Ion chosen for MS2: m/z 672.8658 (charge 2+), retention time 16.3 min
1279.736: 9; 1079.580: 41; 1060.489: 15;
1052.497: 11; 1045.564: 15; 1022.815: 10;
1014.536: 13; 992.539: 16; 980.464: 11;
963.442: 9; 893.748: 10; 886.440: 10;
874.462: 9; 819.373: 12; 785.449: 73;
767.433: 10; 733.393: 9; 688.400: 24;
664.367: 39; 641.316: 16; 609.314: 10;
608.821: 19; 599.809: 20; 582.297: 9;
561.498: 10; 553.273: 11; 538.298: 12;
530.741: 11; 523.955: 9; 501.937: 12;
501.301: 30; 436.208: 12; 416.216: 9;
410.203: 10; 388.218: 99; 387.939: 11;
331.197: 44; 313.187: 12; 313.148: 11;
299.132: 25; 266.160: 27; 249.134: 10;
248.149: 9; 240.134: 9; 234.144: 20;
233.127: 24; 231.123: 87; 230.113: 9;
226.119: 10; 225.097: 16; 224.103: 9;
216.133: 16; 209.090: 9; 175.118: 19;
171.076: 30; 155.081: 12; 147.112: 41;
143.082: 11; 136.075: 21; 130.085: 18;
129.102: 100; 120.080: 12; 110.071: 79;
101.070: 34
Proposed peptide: KHSTQVYLGPSK
Confidence: 99%
Monoisotopic mass: 1343.7197 Da; Intensity explained: 56%; Cleavages seen: 10 of 11; Observed mass: 1343.717 Da
Annotation: 147.11: y1 +K, 234.14: y2 +S, 331.20: y3 +P, 388.22: y4 +G, 501.30: y5 +L, 664.37: y6 +Y, 992.54: y9 +TQV, 1079.58: y10 +S, 608.82: y11^2 +H, 266.16: b2 +KH, 582.30: b5 +STQ, 1014.54: b9, 599.81: b11^2 +PS, 129.10: y1-H2O, 130.09: y1-NH3, 216.13: y2-H2O, 313.19: y3-H2O, 874.46: y8-NH3, 248.15: b2-H2O, 249.13: b2-NH3, 155.08: internal GP, 225.10: internal HS, 230.11: internal TQ, 416.22: internal STQV, 101.07: Imm-Q, 110.07: Imm-H, 136.08: Imm-Y

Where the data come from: Experimental condition: run type: standard. Acquired with HCD fragmentation. The sample consists of synthetic peptides.